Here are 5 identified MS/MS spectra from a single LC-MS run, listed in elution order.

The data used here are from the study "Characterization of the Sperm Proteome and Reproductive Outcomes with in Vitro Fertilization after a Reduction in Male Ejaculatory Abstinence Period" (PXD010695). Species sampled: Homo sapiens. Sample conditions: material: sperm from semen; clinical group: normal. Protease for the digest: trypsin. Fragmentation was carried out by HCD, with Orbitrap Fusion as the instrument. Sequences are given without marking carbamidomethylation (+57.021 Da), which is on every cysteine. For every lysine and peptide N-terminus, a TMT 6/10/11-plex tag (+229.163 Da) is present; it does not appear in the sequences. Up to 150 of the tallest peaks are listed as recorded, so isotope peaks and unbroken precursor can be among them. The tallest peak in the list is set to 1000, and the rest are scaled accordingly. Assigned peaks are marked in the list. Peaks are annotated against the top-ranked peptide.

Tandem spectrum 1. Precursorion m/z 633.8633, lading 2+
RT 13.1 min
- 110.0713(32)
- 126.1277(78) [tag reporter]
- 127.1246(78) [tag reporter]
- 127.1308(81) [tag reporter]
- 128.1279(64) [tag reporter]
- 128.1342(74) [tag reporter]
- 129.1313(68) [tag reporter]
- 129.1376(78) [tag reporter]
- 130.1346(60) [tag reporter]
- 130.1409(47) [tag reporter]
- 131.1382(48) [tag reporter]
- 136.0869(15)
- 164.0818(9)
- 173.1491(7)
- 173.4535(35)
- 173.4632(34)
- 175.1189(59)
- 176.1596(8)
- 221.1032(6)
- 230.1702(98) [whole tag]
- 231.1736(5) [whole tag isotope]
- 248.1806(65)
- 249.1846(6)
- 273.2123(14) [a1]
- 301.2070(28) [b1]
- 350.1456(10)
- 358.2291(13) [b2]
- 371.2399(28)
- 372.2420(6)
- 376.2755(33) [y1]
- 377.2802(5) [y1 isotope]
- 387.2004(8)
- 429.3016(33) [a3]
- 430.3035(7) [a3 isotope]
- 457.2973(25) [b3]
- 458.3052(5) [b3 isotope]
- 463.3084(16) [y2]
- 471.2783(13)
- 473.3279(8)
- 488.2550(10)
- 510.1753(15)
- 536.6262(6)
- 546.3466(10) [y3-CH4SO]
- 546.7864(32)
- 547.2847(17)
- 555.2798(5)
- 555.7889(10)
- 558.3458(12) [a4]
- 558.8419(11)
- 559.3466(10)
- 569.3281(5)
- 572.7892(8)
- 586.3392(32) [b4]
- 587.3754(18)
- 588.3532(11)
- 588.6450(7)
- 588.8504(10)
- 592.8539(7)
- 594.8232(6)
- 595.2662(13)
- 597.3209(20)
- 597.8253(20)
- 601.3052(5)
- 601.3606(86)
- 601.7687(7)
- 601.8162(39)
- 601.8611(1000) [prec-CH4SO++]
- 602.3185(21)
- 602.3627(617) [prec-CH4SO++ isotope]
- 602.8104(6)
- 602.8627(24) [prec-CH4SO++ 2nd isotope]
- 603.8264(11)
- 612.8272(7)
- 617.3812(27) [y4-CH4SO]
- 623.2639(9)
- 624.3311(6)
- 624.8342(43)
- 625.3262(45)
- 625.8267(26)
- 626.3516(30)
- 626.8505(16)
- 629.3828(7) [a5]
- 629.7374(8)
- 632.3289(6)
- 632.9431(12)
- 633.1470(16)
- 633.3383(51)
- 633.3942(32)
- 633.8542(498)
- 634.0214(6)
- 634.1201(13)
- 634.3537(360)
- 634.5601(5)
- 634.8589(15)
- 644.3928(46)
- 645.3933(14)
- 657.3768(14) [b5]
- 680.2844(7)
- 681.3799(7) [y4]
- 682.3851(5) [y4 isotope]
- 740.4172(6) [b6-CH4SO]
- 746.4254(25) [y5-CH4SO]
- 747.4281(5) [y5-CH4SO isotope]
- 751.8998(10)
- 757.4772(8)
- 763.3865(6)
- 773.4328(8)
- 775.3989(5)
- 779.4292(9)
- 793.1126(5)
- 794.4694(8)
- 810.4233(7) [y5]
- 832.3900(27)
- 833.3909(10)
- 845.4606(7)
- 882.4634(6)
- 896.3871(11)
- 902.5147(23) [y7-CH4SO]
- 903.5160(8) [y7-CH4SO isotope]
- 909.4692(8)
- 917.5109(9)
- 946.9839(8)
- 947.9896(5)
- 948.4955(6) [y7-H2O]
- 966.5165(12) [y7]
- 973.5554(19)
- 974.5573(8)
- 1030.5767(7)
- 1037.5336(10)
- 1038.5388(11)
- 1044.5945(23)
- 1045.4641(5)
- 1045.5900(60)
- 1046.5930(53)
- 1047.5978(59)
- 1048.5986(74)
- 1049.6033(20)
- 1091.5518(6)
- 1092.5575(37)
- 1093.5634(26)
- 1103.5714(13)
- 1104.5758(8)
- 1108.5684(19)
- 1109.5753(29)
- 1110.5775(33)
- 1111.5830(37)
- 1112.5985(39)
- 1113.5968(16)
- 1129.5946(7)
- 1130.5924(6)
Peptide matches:
1. AGVEAM(ox)SK (prob. 90%)
Molecular formula: C48[13C]8H97N11[15N]2O17S
Theoretical neutral mass: 1265.7055 Da
Error: +5.1 ppm
Cleavages seen: 7 of 7
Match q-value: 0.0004

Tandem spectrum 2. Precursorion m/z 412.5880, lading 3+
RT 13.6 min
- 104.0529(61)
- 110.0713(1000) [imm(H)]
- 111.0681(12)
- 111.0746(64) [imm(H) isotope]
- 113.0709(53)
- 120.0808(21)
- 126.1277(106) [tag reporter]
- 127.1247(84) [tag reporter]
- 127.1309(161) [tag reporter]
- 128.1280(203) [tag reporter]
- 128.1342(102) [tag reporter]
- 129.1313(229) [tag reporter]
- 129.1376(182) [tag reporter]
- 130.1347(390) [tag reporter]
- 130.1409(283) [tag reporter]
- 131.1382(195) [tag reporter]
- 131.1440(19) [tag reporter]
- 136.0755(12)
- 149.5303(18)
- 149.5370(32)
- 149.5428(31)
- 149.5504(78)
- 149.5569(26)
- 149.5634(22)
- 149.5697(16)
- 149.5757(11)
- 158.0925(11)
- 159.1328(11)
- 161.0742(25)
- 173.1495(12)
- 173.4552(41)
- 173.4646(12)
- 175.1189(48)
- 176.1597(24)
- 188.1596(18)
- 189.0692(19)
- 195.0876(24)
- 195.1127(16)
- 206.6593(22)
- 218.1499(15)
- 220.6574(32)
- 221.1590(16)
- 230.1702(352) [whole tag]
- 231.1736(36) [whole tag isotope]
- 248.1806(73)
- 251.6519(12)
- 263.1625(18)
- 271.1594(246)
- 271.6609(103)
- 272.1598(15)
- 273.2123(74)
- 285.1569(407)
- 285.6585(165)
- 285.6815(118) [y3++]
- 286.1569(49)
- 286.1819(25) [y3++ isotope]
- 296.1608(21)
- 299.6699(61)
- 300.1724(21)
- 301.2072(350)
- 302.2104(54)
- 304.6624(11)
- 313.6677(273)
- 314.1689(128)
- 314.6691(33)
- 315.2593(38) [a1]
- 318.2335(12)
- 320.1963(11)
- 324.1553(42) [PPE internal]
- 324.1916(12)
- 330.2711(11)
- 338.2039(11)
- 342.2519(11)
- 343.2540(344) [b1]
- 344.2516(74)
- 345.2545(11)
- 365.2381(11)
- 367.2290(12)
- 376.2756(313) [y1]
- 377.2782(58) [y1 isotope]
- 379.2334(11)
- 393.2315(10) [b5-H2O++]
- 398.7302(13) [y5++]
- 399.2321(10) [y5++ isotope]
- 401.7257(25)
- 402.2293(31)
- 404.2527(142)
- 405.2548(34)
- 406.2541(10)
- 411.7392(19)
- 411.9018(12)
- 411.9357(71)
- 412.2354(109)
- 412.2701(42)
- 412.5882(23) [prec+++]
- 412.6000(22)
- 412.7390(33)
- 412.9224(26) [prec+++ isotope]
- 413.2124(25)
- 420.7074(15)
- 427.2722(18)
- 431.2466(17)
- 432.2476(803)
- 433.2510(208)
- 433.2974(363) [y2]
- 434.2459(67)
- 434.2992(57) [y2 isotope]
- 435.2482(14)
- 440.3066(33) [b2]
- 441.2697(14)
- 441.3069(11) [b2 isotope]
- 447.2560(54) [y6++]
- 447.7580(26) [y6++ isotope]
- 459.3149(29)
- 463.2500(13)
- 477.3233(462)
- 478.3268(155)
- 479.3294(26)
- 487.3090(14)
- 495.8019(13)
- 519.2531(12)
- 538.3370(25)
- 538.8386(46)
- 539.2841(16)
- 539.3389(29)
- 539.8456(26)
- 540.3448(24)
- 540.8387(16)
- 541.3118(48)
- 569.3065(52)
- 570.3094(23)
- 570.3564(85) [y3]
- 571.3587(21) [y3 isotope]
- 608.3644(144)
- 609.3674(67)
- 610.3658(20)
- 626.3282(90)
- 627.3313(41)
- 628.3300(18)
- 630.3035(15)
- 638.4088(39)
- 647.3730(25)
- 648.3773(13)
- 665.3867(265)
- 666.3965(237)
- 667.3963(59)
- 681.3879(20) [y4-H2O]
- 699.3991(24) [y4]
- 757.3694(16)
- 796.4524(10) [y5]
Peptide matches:
1. LPPEHGK (prob. 95%)
Molecular formula: C51[13C]8H96N12[15N]2O14
Theoretical neutral mass: 1234.7440 Da
Error: -1.4 ppm
Cleavages seen: 6 of 6
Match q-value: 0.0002
Likely also present: AMHGMTK (3+, m/z 411.90): b2 432.2476, y2 477.3233, b3 569.3065, y3 608.3644, b4 626.3282, y4 665.3867, b5 757.3694

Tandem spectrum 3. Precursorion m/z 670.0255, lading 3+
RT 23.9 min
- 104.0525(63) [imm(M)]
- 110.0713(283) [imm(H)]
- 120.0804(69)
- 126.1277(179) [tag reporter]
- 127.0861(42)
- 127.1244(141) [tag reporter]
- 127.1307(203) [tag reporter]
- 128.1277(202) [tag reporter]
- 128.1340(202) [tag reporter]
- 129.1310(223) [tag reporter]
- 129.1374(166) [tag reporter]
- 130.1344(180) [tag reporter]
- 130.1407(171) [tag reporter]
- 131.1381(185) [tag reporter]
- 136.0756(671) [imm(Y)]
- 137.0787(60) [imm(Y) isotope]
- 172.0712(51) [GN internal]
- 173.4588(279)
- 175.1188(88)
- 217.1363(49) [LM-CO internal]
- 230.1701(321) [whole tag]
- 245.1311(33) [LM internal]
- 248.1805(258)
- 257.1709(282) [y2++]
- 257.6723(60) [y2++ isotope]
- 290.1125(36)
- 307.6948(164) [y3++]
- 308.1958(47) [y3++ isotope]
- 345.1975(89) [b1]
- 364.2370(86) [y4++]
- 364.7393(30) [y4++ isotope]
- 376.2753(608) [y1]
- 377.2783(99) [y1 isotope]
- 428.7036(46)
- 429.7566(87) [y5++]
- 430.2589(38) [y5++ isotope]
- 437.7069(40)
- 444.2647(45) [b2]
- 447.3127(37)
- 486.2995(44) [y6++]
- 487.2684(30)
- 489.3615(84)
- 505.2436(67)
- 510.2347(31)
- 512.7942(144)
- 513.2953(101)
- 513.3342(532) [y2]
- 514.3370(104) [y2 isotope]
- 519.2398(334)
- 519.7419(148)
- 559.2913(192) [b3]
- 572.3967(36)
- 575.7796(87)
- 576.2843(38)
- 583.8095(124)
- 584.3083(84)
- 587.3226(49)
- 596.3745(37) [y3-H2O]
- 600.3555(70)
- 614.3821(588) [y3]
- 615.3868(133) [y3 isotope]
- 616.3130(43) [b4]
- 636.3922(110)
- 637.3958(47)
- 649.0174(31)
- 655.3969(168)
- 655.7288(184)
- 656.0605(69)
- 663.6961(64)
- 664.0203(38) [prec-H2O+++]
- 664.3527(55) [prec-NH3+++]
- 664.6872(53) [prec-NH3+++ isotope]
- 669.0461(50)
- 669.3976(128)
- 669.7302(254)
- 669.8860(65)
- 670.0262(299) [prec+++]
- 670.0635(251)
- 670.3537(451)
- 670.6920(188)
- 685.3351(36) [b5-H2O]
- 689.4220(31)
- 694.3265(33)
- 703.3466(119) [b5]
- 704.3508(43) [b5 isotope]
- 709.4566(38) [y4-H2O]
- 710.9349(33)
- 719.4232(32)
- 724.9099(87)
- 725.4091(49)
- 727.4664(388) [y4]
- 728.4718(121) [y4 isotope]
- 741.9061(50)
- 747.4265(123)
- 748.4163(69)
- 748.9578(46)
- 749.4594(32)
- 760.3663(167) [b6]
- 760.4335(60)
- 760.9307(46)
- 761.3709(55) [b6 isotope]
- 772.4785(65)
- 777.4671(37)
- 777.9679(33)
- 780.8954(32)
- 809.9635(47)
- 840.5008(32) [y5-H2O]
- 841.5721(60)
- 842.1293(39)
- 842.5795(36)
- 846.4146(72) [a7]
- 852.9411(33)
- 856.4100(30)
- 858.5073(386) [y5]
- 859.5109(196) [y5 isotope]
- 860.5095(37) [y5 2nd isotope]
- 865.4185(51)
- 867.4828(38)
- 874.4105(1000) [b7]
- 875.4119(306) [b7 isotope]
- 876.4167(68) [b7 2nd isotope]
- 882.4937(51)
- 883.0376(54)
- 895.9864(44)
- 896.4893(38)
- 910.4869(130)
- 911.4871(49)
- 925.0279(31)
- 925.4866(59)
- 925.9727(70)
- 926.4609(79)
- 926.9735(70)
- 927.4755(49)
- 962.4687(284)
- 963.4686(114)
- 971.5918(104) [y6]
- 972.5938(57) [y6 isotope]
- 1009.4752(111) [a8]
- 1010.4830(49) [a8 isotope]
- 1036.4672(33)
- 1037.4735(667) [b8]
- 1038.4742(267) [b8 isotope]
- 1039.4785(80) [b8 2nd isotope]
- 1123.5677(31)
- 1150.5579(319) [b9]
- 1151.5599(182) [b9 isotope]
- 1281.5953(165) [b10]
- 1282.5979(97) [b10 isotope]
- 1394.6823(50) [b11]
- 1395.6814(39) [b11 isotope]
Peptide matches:
1. DVDGSGNYLMLTHK (prob. 99%)
Molecular formula: C82[13C]8H144N20[15N]2O27S
Theoretical neutral mass: 2007.0501 Da
Error: +2.3 ppm
Cleavages seen: 13 of 13
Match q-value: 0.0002

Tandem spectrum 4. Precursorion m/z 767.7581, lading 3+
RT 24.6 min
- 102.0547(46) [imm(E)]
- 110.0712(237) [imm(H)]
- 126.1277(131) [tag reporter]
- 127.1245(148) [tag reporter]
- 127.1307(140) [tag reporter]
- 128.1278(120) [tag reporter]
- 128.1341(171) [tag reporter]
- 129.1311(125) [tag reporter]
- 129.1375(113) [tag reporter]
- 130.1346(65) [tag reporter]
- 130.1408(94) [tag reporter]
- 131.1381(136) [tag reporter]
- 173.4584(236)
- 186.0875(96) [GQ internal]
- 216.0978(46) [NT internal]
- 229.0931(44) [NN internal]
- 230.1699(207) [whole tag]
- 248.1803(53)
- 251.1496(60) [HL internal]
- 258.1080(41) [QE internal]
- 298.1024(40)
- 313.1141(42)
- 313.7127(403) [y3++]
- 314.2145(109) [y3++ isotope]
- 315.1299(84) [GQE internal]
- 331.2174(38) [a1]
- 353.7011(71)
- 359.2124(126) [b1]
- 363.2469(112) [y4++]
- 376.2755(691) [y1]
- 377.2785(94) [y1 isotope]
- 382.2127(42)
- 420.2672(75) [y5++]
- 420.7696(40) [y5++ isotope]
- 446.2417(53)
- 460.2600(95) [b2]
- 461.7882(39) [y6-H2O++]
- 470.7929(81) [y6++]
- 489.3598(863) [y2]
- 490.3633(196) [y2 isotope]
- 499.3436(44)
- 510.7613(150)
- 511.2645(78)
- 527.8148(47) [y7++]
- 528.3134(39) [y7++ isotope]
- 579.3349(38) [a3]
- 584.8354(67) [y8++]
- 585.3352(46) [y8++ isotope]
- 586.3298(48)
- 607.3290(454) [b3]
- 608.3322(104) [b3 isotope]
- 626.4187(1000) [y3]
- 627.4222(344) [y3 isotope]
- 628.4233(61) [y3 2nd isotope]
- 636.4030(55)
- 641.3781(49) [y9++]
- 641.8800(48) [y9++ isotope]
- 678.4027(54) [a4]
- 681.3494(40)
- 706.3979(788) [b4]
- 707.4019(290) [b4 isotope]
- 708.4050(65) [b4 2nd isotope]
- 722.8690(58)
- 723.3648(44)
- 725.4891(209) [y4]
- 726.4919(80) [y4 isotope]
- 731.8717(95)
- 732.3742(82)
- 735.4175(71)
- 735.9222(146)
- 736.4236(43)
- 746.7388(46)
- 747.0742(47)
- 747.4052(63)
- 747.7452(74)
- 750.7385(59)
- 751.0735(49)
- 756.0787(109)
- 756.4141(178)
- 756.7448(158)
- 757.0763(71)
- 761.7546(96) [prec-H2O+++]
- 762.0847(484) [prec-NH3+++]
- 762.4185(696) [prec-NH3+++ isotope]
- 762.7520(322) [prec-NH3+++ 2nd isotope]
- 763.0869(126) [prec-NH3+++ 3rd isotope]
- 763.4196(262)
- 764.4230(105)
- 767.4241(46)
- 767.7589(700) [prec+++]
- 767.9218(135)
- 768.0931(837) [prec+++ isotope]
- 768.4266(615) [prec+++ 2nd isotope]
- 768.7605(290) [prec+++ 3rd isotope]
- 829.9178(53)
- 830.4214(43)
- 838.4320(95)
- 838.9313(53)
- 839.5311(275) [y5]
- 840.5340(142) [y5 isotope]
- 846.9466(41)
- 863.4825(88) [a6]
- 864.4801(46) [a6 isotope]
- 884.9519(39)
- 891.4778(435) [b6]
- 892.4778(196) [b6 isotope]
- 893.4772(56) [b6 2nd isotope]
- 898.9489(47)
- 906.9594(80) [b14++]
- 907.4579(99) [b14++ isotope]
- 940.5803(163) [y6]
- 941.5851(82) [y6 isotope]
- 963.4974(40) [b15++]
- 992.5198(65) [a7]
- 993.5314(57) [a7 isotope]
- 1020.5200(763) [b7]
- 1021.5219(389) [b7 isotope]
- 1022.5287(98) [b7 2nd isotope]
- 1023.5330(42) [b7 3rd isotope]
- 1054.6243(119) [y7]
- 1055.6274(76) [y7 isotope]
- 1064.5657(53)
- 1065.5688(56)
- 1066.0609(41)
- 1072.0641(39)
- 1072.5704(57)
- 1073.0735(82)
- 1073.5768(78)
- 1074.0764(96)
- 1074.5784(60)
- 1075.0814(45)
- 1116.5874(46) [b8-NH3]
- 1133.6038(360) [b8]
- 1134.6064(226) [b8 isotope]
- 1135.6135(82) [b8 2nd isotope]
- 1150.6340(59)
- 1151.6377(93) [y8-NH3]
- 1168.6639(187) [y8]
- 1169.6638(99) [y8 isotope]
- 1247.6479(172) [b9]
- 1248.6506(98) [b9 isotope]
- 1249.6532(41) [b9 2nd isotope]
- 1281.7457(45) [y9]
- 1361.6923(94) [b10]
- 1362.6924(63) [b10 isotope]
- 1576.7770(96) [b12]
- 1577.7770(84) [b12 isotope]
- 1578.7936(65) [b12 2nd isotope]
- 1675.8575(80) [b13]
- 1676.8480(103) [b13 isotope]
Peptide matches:
1. ETFVGQELNNTNVHLK (prob. 99%)
Molecular formula: C96[13C]8H167N25[15N]2O31
Theoretical neutral mass: 2300.2530 Da
Error: -0.2 ppm
Cleavages seen: 14 of 15
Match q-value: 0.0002

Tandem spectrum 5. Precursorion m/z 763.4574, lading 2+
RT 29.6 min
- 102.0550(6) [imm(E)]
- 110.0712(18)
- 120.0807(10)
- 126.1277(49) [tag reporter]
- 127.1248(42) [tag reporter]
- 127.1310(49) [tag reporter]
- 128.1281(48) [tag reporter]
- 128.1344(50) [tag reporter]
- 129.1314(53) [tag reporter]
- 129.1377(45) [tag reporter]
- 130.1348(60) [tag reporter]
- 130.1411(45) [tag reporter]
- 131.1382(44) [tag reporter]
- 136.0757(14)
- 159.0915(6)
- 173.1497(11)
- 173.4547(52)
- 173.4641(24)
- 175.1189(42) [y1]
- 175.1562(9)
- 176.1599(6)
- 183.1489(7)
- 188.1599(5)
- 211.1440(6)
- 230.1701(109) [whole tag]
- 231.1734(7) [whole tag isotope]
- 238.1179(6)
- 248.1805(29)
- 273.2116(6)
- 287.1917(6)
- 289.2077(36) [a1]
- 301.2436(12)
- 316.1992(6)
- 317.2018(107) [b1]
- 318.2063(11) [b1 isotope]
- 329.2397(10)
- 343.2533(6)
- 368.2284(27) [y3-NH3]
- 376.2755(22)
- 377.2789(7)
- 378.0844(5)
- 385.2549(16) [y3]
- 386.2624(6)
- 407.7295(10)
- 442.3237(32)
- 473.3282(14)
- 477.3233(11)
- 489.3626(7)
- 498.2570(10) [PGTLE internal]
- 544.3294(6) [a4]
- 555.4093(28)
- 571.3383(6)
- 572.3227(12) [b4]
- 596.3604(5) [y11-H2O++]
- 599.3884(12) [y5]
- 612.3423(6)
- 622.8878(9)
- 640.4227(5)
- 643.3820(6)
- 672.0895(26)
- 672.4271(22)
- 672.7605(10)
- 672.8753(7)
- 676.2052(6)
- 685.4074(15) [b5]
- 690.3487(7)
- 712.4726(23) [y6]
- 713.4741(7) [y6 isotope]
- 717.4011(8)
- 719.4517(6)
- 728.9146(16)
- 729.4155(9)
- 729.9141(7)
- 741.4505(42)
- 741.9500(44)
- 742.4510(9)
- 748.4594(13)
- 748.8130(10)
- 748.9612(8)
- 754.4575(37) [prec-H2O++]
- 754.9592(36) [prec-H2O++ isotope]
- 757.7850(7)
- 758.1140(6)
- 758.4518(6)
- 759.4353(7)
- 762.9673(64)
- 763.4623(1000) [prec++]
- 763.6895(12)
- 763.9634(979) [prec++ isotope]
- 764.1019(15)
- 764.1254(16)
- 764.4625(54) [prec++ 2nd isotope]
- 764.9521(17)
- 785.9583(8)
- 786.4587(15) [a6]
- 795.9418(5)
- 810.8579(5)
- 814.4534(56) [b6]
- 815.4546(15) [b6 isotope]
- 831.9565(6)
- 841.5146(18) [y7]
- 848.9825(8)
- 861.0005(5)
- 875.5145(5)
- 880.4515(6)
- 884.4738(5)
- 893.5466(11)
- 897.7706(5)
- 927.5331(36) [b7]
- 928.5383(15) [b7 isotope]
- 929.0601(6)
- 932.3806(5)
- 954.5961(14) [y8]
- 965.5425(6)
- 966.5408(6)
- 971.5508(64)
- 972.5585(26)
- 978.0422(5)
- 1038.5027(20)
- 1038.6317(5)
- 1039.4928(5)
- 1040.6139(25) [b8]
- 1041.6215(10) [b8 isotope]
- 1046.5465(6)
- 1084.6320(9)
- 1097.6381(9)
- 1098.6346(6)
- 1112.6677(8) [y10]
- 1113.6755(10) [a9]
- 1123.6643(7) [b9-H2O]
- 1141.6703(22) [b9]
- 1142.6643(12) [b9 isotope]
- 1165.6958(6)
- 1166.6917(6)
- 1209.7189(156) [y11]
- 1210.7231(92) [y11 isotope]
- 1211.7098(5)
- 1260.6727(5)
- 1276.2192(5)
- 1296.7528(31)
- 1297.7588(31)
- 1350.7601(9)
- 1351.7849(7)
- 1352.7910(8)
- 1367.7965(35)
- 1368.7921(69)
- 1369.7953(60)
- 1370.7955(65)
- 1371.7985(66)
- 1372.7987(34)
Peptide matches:
1. SPGTLEILTPLR (prob. 99%)
Molecular formula: C66[13C]4H121N16[15N]O20
Theoretical neutral mass: 1524.9078 Da
Error: -5.0 ppm
Cleavages seen: 9 of 11
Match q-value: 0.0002